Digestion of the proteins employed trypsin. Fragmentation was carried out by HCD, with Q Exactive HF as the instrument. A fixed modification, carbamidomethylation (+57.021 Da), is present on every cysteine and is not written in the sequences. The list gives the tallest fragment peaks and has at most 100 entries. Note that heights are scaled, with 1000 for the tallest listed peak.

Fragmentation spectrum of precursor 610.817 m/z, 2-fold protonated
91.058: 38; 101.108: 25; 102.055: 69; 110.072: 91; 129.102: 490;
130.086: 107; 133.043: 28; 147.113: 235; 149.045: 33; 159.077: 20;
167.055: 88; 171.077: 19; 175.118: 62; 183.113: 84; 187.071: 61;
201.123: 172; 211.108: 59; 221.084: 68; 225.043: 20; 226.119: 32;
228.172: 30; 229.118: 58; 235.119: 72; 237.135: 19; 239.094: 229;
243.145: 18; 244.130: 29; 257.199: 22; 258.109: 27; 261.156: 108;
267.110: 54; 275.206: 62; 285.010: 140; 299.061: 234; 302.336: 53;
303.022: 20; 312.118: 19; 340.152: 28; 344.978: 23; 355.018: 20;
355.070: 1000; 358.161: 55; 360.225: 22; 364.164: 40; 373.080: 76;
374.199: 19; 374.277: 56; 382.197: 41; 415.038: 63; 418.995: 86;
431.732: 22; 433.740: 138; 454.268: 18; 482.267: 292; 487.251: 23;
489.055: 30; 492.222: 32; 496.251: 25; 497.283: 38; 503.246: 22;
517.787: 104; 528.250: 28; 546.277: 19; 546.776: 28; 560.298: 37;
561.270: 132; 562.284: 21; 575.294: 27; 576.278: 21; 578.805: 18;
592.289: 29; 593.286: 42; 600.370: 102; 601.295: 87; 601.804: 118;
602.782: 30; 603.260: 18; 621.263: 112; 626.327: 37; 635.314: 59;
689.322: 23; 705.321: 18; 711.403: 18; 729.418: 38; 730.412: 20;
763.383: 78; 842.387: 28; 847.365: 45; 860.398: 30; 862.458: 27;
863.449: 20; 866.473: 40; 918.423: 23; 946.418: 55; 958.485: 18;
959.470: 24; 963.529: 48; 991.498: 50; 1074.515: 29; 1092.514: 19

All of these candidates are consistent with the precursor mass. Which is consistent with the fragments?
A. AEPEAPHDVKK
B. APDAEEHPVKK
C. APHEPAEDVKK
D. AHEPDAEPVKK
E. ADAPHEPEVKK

Candidate E.

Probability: 99%
Annotated peaks: {"129.102": "y1-H2O", "482.267": "y8 2+", "147.113": "y1", "433.740": "y7 2+", "601.804": "parent-H2O 2+", "621.263": "b6", "130.086": "y1-NH3", "517.787": "y9 2+", "600.370": "y5", "110.072": "imm(H)", "102.055": "imm(E)", "275.206": "y2", "187.071": "b2", "374.277": "y3", "946.418": "b9", "963.529": "y8", "847.365": "b8", "364.164": "internal-PHE", "866.473": "y7", "729.418": "y6", "492.222": "b5", "1074.515": "b10", "258.109": "b3", "575.294": "y10 2+", "101.108": "imm(K)", "689.322": "internal-PHEPEV", "257.199": "y2-H2O", "159.077": "a2", "454.268": "internal-PEVK", "711.403": "y6-H2O", "603.260": "b6-H2O"}
Probably co-isolated: EVEVHEHVNK (2+), giving b2 229.118, y2 261.156, b3 358.161, y3 360.225, y4 497.283, y5 626.327, y6 763.383, y7 862.458, y8 991.498